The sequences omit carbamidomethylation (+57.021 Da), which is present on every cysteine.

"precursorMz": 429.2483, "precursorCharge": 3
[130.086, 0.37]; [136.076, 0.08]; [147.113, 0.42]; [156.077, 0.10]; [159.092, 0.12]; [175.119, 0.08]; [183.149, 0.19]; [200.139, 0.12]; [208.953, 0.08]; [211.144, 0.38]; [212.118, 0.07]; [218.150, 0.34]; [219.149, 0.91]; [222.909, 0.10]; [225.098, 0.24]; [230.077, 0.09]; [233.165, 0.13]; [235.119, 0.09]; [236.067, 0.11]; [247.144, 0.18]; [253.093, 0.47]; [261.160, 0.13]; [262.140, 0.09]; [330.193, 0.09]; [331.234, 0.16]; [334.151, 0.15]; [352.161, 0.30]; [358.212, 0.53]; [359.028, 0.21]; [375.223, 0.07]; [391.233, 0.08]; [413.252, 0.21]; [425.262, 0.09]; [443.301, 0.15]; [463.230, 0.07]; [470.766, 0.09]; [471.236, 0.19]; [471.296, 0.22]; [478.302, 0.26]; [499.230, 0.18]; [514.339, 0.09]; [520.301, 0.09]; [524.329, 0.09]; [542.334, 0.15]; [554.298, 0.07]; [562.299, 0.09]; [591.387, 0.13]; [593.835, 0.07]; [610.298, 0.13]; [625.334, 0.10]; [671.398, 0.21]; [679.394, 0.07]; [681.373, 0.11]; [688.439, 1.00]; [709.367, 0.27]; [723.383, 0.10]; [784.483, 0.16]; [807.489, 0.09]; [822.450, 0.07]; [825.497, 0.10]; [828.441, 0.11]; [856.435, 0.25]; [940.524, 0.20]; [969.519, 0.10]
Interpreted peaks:
y1 +K: 147.113
y2 +A: 218.150
y3 +L: 331.234
y4 +F: 478.302
y5 +L: 591.387
y6 +P: 688.439
y7 +H: 825.497
y7++: 413.252
y8 +D: 940.524
y8++: 470.766
y9++ +V: 520.301
y10++ +F: 593.835
b2 +VF: 247.144
y1-NH3: 130.086
y2-H2O: 200.139
a2: 219.149
int VDH: 352.161
int PLF: 358.212
int DHPL: 463.230
int PLFL: 471.296
int FVDH: 499.230
int PLFLA: 542.334
Potential peptides:
1. VFVDHPLFLAK (prob. 99%)
Modified residues: none | Molecular formula: C64H96N14O14 | Matched intensity: 52% | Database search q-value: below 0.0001 | Neutral mass: 1284.723 Da

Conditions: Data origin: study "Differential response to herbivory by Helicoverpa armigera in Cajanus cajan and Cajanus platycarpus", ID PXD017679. Sample source (organism): Cajanus cajan. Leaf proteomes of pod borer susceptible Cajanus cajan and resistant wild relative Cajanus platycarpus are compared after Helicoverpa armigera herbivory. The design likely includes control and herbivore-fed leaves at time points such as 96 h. Sample conditions: material: leaf. Proteolytic enzyme: trypsin. Instrument = Q Exactive HF.